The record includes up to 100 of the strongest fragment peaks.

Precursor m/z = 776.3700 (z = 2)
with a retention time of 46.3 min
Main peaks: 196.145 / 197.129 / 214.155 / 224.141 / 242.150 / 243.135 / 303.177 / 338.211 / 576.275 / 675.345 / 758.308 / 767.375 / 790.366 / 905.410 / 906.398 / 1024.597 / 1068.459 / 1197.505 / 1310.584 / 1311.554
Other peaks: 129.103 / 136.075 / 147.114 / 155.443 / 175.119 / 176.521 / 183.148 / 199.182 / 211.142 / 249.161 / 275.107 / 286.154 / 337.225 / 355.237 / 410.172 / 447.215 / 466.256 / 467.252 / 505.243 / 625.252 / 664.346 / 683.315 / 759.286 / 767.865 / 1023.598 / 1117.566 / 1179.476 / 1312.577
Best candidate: QLLEYDDVASDQR, confident, 99%
Precursor error: +2.7 ppm
Matched intensity: 68%
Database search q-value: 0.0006
Precursor neutral mass: 1550.725 Da
Order not shown by the fragments: Q1-L2, S10-D11
Matched peaks:
136.075  imm(Y)
175.119  y1
214.155  a2
224.141  b2-H2O
242.150  b2
243.135  int(LE)
286.154  y2-NH3
303.177  y2
337.225  b3-H2O
338.211  b3-NH3
355.237  b3
467.252  b4-NH3
505.243  y4
576.275  y5
675.345  y6
767.375  prec-H2O 2+
767.865  prec-NH3 2+
790.366  y7
905.410  y8
1068.459  y9
1179.476  y10-H2O
1197.505  y10
1310.584  y11

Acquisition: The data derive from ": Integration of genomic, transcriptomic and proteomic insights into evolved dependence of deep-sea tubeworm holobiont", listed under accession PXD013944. Conditions of this sample: organism: Paraescarpia echinospica with endosymbiont; material: trophosome; setting: deep-sea cold seep. The digesting enzyme was trypsin. What were the spectra measured on? LTQ Orbitrap.